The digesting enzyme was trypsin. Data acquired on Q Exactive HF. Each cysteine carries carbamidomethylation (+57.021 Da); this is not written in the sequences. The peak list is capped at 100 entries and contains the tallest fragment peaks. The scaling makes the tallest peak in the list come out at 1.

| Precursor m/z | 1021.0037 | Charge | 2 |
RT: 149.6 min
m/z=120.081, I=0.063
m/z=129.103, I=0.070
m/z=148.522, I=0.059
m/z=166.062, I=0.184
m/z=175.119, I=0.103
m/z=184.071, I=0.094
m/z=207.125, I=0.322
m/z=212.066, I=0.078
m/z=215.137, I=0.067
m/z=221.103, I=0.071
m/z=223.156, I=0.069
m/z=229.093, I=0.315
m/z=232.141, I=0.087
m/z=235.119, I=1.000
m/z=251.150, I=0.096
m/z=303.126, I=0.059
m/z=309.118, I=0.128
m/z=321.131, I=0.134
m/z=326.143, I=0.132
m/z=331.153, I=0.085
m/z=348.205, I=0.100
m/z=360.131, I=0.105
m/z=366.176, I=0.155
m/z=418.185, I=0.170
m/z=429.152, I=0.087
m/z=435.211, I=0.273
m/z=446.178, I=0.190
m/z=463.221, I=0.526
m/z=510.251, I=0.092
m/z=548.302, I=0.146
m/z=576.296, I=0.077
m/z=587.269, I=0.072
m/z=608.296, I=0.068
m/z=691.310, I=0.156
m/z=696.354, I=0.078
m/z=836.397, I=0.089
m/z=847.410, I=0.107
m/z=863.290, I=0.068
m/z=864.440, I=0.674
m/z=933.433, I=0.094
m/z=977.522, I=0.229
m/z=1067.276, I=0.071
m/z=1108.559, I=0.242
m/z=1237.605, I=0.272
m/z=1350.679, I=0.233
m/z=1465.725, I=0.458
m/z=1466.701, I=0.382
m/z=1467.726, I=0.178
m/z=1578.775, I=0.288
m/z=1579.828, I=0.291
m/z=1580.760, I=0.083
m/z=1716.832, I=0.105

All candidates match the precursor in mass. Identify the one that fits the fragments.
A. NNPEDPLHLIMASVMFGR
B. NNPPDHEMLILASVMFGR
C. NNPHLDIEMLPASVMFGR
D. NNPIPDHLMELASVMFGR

Which one? C, NNPHLDIEMLPASVMFGR. Matched b and y ions by option: 6 for A, 6 for B, 16 for C and 6 for D.

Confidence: 0.99
Assignments: 120.081 Imm-F, 175.119 y1, 207.125 int(PH-CO), 212.066 b2-NH3, 223.156 int(HL-CO), 229.093 b2, 232.141 y2, 235.119 int(PH), 251.150 int(HL), 309.118 b3-NH3, 326.143 b3, 348.205 int(PHL), 366.176 int(HLD), 446.178 b4-NH3, 510.251 y4, 576.296 b5, 691.310 b6, 696.354 y6, 847.410 y8-NH3, 864.440 y8, 933.433 b8, 977.522 y9, 1108.559 y10, 1237.605 y11, 1350.679 y12, 1465.725 y13, 1578.775 y14